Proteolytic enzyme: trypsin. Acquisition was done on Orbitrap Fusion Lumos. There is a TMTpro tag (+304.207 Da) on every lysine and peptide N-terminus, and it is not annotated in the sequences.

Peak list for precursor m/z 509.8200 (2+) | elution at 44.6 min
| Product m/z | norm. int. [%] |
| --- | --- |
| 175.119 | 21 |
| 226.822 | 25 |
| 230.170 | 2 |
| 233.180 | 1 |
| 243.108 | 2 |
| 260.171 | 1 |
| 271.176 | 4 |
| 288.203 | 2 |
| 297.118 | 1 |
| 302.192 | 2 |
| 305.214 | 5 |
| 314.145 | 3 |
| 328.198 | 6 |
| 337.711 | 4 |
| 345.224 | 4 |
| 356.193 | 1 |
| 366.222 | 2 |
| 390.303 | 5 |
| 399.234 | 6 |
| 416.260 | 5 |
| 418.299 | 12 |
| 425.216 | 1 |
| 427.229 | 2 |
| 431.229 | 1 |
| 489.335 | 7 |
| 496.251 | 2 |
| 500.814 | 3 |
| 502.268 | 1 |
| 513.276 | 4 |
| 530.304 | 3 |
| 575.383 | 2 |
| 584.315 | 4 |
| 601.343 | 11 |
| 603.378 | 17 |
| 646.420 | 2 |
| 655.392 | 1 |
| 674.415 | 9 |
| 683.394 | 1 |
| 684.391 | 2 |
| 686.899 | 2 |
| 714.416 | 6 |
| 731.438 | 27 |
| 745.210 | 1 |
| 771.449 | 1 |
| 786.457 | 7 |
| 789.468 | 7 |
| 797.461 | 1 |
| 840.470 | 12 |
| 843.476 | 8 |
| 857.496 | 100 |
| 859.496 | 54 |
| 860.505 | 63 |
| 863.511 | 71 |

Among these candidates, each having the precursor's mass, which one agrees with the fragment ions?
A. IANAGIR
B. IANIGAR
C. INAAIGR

The answer is A.

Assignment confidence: 0.95
Peak annotations: 175.119 -> y1; 288.203 -> y2; 345.224 -> y3; 416.260 -> y4; 530.304 -> y5; 601.343 -> y6; 418.299 -> b1; 489.335 -> b2; 603.378 -> b3; 674.415 -> b4; 731.438 -> b5; 271.176 -> y2-NH3; 328.198 -> y3-NH3; 399.234 -> y4-NH3; 513.276 -> y5-NH3; 584.315 -> y6-NH3; 714.416 -> b5-NH3; 390.303 -> a1; 575.383 -> a3; 646.420 -> a4; 500.814 -> precursor-H2O²⁺; 243.108 -> int. NAG; 314.145 -> int. ANAG; 356.193 -> int. NAGI; 305.214 -> whole tag